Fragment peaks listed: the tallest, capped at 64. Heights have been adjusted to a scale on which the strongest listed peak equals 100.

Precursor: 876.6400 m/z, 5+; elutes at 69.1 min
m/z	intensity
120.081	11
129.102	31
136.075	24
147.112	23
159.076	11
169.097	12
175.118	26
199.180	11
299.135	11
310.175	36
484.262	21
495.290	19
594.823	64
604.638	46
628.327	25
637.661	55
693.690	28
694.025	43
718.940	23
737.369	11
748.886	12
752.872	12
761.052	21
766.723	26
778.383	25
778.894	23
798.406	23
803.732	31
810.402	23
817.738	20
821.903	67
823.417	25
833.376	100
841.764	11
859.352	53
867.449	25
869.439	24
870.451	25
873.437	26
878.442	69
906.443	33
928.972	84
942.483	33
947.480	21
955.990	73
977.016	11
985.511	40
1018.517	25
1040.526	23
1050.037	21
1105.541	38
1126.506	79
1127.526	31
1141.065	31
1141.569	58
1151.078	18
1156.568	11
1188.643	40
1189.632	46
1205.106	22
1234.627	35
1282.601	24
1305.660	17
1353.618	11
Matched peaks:
- 129.102: y1-H2O
- 136.075: immonium Y
- 147.112: y1
- 159.076: b2
- 169.097: internal AP
- 299.135: b4-H2O
- 310.175: y2
- 604.638: b17+++
- 637.661: b18+++
- 693.690: b20+++
- 694.025: b20+++ M+1
- 737.369: b21+++
- 752.872: b14++
- 761.052: b22+++
- 778.383: y13++
- 803.732: b23+++
- 821.903: y14++
- 823.417: y22+++
- 869.439: b16-NH3++
- 878.442: y15++
- 906.443: b17++
- 928.972: y16++
- 947.480: b18-NH3++
- 955.990: b18++
- 985.511: y17++
- 1018.517: y8
- 1040.526: y18-H2O++
- 1105.541: b21++
- 1141.065: b22++
- 1141.569: y20-H2O++
- 1205.106: b23++
- 1234.627: y22++
Interpretation: TGSAPHLTHHTLHNIHGVPAMAQLTLSSLAEHHEVLTEYK via the M+1 peak
Match confidence: 0.55
Close rivals: TGSAPHLTHHTLHNIHGVPAMAQ(+0.98)LTLSSLAEHHEVLTEYK (0.30)
Protein: Queuine tRNA-ribosyltransferase accessory subunit 2 (QTRT2, Q9H974)
Position in protein: 39-78
Neutral mass: 4378.164 Da (M+1 peak)

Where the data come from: The sample analysed here came from Homo sapiens. Sample details: run type: fraction series; strain: HEK293; material: cells; dose: 1 mg peptide; fraction: 04. The protein sample was treated with trypsin for digestion. Fragmentation type: HCD.